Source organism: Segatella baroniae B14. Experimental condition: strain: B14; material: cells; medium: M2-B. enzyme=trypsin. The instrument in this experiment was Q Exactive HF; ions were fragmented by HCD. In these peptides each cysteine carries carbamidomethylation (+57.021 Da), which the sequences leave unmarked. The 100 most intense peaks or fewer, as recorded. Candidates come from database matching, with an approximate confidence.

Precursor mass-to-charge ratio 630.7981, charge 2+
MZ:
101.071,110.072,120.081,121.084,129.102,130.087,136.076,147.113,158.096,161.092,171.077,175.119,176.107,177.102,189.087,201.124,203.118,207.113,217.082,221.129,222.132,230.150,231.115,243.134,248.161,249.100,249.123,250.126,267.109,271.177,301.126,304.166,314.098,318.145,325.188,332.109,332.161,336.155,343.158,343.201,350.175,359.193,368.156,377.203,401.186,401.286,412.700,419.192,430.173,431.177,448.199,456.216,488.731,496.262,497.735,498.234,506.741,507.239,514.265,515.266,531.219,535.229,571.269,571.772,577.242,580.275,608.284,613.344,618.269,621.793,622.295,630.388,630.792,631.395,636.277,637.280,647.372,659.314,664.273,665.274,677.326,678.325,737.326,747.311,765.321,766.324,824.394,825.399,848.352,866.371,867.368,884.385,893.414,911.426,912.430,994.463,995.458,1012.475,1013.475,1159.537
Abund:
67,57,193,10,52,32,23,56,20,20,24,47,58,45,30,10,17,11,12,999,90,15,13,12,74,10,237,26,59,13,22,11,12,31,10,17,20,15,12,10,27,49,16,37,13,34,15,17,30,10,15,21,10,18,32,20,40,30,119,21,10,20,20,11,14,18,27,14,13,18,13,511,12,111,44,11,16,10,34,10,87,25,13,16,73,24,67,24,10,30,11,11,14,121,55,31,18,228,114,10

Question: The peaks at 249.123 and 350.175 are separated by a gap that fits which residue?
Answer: The difference is 101.052, which corresponds to threonine (T), residue mass 101.048.

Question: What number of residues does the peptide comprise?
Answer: Number of residues: 10.

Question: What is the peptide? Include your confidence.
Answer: TFTSFYHETK
Conf.: confident

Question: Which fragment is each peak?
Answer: 221.129 a2, 249.123 b2, 1012.475 y8, 120.081 imm. F, 911.426 y7, 514.265 y4, 1013.475 y8 13C, 222.132 a2 13C, 677.326 y5, 248.161 y2, 824.394 y6, 267.109 HE internal, 110.072 imm. H, 147.113 y1, 912.430 y7 13C, 129.102 y1-H2O, 359.193 y3-H2O, 506.741 y8++, 377.203 y3, 130.087 y1-NH3, 497.735 y8-H2O++, 994.463 y8-H2O, 318.145 FTS-H2O internal, 507.239 y8++ 13C, 189.087 TS internal, 430.173 YHE internal, 350.175 b3, 250.126 b2 13C, 678.325 y5 13C, 171.077 TS-H2O internal, 825.399 y6 13C, 136.076 imm. Y, 515.266 y4 13C, 456.216 y7++, 498.234 y8-H2O++ 13C, 332.161 b3-H2O, 535.229 SFYH internal, 571.269 y9-H2O++, 161.092 TS-CO internal, 621.793 p-H2O++, 580.275 y9++, 419.192 b4-H2O, 368.156 HET internal, 448.199 FYH internal, 336.155 FTS internal, 412.700 y6++, 230.150 y2-H2O, 577.242 FYHE internal, 893.414 y7-H2O, 622.295 p-H2O++ 13C, 231.115 b2-H2O, 571.772 y9-H2O++ 13C, 249.100 HE-H2O internal, 659.314 y5-H2O, 531.219 YHET internal, 121.084 imm. F 13C, 1159.537 y9, 431.177 YHE internal 13C

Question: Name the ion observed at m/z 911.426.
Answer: The peak at m/z 911.426 comes from y7, that is, the last 7 residues (SFYHETK), charge 1+.